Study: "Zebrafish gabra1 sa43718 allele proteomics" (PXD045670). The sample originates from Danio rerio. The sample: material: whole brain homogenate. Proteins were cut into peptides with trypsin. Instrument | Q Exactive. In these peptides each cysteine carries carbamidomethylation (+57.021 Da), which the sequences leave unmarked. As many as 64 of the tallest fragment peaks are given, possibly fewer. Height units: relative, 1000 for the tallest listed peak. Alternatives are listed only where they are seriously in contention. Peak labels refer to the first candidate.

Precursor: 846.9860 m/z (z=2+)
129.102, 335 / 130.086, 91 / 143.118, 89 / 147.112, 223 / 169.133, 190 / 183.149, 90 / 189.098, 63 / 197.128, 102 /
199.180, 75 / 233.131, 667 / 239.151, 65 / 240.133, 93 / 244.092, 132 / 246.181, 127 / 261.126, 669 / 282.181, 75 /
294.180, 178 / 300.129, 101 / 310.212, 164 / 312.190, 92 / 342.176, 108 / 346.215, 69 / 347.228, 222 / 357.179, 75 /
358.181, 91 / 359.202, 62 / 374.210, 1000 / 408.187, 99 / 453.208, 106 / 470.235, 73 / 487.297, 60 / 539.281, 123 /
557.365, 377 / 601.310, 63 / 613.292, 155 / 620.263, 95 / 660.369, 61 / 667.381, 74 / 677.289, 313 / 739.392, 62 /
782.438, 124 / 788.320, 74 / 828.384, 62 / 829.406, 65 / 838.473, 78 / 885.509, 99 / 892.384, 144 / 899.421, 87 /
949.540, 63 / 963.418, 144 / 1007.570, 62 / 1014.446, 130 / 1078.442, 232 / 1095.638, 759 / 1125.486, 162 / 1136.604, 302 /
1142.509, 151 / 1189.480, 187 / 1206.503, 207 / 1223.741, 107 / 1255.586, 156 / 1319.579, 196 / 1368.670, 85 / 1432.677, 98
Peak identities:
147.112 → y1 +K
246.181 → y2 +V
347.228 → y3 +T
557.365 → y5 +PI
885.509 → y9
1095.638 → y11 +PL
1223.741 → y12 +K
342.176 → b4
470.235 → b5 +Q
1007.570 → b11
1136.604 → b12 +E
129.102 → y1-H2O
130.086 → y1-NH3
453.208 → b5-NH3
143.118 → a2
838.473 → prec-NH3^2
294.180 → PIT-H2O internal
300.129 → NGQ internal
312.190 → PIT internal
539.281 → PLGAAE internal
Plausible peptides:
- GLNGQKPLGAAEPITVK - 0.99
PTMs: none | Error: +0.3 ppm | Matched intensity: 34% | Protein: ELAV-like protein (elavl3, A0A8M3AYA7) | Residues: 185-201